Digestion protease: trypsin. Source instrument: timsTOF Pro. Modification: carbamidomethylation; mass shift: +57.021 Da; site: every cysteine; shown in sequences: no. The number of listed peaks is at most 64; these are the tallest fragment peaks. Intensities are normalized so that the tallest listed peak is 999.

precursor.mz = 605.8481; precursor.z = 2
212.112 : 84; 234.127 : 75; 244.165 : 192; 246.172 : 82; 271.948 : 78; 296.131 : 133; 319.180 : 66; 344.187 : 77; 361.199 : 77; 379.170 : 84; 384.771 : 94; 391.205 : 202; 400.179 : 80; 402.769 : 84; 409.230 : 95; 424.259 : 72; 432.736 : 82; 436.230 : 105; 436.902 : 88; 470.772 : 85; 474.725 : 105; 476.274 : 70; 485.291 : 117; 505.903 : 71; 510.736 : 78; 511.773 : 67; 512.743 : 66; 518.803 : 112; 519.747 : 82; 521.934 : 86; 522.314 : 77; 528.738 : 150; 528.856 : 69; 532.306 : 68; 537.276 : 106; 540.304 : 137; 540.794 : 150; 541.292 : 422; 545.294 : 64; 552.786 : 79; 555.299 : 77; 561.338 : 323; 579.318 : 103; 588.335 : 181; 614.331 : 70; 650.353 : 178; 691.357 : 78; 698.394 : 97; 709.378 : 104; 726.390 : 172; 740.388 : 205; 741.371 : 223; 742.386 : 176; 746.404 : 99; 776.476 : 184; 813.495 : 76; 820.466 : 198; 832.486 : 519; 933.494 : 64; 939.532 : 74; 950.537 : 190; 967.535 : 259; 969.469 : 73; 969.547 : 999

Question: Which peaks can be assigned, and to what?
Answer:
mz,ion
244.17,y2 +PK
561.34,y5 +LGF
832.49,y8 +GTI
969.55,y9 +H
436.23,b4
537.28,b5 +T
650.35,b6 +I
820.47,b8 +LG
967.54,b9 +F
476.27,y9-H2O++
540.30,y10-H2O++
540.79,y10-NH3++
361.20,b3-H2O
939.53,a9

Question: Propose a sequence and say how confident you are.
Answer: LQHGTILGFPK (prob. 0.99)

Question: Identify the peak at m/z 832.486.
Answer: The annotation at m/z 832.486 is y8, which stands for the last 8 residues (GTILGFPK), charge 1+.